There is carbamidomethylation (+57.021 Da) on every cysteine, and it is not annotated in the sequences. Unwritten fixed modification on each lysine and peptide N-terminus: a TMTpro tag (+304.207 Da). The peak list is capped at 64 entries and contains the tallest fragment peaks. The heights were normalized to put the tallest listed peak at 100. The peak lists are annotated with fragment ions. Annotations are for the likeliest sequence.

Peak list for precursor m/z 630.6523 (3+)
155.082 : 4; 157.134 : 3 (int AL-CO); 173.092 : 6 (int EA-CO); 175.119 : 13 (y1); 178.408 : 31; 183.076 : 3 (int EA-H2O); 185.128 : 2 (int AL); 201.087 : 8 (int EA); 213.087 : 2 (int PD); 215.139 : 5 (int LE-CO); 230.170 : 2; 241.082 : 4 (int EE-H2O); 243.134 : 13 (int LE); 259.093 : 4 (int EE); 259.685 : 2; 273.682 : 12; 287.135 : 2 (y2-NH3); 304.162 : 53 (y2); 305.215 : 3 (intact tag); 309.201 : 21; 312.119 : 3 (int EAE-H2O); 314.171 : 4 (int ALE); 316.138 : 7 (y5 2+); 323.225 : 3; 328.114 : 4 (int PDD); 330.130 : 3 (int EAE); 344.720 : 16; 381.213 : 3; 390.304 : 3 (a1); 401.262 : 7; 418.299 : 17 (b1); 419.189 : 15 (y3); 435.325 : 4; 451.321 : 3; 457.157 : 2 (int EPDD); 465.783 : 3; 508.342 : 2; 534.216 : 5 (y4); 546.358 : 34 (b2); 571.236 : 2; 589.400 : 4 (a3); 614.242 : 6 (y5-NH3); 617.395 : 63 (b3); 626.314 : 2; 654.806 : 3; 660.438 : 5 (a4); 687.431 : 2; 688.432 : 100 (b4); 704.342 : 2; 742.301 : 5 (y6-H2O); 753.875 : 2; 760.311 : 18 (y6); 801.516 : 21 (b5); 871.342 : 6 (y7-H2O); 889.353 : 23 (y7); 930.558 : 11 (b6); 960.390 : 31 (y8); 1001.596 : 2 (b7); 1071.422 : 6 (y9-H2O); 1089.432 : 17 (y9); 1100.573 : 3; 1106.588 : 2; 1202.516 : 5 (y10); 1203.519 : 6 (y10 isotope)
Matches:
  LQAALEAEEPDDER | very strong
Molecular formula: C73[13C]7H129N19[15N]2O31; Calculated mass: 1888.9339 Da; Precursor error: +0.6 ppm; Intensity explained: 81%; Cleavages seen: 13 of 13; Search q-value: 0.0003; From protein: Heterogeneous nuclear ribonucleoprotein U-like protein 1 (HNRNPUL1, Q9BUJ2); Residues: 33-46; Species: Homo sapiens; Precursor neutral mass: 1888.935 Da; Stretches of unproven order: none

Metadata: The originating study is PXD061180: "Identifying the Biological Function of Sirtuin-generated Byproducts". Source species: Homo sapiens. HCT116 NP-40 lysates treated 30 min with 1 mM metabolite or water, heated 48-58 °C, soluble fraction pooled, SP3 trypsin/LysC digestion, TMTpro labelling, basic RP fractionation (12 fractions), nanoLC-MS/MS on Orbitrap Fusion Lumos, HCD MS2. The sample: strain: HCT116; material: cell lysate; extract: soluble fraction after 48-58 °C heat gradient; multiplexed treatments: water control, O-acetyl-ADP-ribose, ADP-ribose, nicotinamide, NAD, AMP (1 mM each). enzyme=trypsin. Peptides were fragmented with HCD and the spectra were recorded on Orbitrap Fusion Lumos.